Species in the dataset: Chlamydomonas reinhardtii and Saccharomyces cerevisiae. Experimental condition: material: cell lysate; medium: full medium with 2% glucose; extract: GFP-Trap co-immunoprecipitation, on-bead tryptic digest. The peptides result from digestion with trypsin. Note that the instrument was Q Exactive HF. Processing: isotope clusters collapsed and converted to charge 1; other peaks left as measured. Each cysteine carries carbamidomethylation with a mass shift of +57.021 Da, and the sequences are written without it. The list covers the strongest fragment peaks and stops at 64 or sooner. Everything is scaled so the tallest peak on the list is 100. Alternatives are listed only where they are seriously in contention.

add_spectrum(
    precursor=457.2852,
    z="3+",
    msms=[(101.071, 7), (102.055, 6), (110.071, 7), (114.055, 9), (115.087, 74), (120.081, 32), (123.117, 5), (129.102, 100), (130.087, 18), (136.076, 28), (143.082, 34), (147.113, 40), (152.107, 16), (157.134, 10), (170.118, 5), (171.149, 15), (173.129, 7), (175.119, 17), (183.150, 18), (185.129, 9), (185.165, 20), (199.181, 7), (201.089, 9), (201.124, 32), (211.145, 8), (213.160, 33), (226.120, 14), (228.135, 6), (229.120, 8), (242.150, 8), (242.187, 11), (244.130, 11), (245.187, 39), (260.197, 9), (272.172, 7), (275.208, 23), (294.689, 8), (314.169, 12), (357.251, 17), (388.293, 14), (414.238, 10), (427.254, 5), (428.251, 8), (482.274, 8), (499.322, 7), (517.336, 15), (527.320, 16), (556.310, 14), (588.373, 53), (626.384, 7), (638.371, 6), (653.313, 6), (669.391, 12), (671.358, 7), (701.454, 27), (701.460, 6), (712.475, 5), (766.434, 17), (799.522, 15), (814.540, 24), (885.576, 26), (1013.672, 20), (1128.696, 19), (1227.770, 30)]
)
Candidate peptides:
  (carb)-VVDKALIAEIKK [65%]
  (carb)-VVDKALLAEIKK [25%]
Leucine and isoleucine cannot be told apart here.
Measured neutral mass: 1368.834 Da
What each peak is, assuming the first:
m/z 129.10: y1-H2O
m/z 115.09: a1
m/z 588.37: y5
m/z 147.11: y1
m/z 143.08: b1
m/z 1227.77: y11
m/z 701.45: y6
m/z 885.58: y8
m/z 814.54: y7
m/z 275.21: y2
m/z 1013.67: y9
m/z 1128.70: y10
m/z 130.09: y1-NH3
m/z 517.34: y4
m/z 556.31: b5
m/z 388.29: y3
m/z 314.17: internal-IAE
m/z 669.39: b6
m/z 242.19: internal-IK
m/z 244.13: internal-DK
m/z 157.13: internal-AL-CO
m/z 414.24: internal-VDKA
m/z 185.13: internal-AL
m/z 294.69: y5++
m/z 242.15: b2
m/z 428.25: internal-DKAL
m/z 499.32: y4-H2O
m/z 102.06: imm E
m/z 427.25: internal-LIAE